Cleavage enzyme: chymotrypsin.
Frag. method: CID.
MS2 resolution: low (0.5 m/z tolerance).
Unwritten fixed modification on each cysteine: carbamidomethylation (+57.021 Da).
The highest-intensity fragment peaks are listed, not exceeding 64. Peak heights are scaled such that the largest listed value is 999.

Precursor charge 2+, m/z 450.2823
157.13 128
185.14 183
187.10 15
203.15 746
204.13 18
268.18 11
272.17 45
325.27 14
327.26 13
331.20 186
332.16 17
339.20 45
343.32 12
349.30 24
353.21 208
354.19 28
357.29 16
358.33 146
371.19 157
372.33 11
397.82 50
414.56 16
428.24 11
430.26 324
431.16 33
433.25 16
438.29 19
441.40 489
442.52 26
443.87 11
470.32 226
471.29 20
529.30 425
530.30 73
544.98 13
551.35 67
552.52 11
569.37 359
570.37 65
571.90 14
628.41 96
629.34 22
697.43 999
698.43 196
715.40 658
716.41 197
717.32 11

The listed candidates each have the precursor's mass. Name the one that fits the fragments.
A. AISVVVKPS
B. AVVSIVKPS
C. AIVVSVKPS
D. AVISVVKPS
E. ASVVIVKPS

AISVVVKPS, labeled A. Compare the matched b and y ions: 16 for A, 11 for B, 12 for C, 11 for D and 12 for E.

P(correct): 99%
What each peak is:
697.43: b7
203.15: y2
715.40: y7
441.40: parent-H2O^2
529.30: y5
569.37: b6
430.26: y4
470.32: b5
353.21: b4-H2O
716.41: y7 isotope
331.20: y3
185.14: b2
371.19: b4
358.33: y7^2
157.13: a2
628.41: y6
530.30: y5 isotope
551.35: b6-H2O
570.37: b6 isotope
397.82: b8^2
272.17: b3
431.16: y4 isotope
354.19: b4-H2O isotope
629.34: y6 isotope
471.29: b5 isotope
552.52: b6-H2O isotope
372.33: b4 isotope